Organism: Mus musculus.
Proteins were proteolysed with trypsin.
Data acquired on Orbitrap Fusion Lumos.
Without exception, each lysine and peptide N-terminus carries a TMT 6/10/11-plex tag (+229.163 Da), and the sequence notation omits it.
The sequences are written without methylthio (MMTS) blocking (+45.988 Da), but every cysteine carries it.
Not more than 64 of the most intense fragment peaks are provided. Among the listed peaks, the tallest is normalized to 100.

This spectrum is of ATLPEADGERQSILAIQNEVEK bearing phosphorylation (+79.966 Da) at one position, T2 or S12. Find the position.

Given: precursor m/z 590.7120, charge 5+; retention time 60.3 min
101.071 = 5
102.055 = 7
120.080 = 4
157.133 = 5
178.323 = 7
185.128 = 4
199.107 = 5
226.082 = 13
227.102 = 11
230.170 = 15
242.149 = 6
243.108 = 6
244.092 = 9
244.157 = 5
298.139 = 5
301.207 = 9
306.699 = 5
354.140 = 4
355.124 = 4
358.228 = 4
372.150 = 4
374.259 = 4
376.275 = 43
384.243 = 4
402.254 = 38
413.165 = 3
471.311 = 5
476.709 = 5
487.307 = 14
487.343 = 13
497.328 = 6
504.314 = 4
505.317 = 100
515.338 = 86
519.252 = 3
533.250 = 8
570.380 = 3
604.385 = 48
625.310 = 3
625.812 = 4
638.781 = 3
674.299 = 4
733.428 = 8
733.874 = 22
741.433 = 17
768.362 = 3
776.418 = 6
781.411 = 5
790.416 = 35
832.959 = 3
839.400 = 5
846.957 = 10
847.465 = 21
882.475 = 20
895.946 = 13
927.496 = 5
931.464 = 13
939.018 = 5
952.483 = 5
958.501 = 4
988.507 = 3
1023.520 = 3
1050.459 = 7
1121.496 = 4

The site is S12, and the peptide is written ATLPEADGERQS[Phospho]ILAIQNEVEK. The evidence from b2 at 402.254, b3 at 515.338 and b5 at 741.433 fits S12 and not T2.

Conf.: confident
Peak assignments: 376.28 y1, 505.32 y2, 604.39 y3, 733.43 y4, 847.47 y5, 301.21 b1, 402.25 b2, 515.34 b3, 741.43 b5, 927.50 b7, 839.40 b13^2+, 895.95 b14^2+, 931.46 b15^2+, 487.31 y2-H2O, 244.16 y2-H2O^2+, 958.50 y6-NH3, 384.24 b2-H2O, 497.33 b3-H2O, 733.87 b12-H3PO4^2+, 790.42 b13-H3PO4^2+, 846.96 b14-H3PO4^2+, 882.48 b15-H3PO4^2+, 939.02 b16-H3PO4^2+, 374.26 a2, 487.34 a3, 157.13 int(LA-CO), 185.13 int(LA), 199.11 int(PE-CO), 226.08 int(NE-H2O), 227.10 int(PE), 242.15 int(IQ), 243.11 int(QN), 244.09 int(NE), 298.14 int(PEA), 354.14 int(QNE-H2O), 372.15 int(QNE), 413.17 int(PEAD), 101.07 imm(Q), 102.06 imm(E), 230.17 tag ion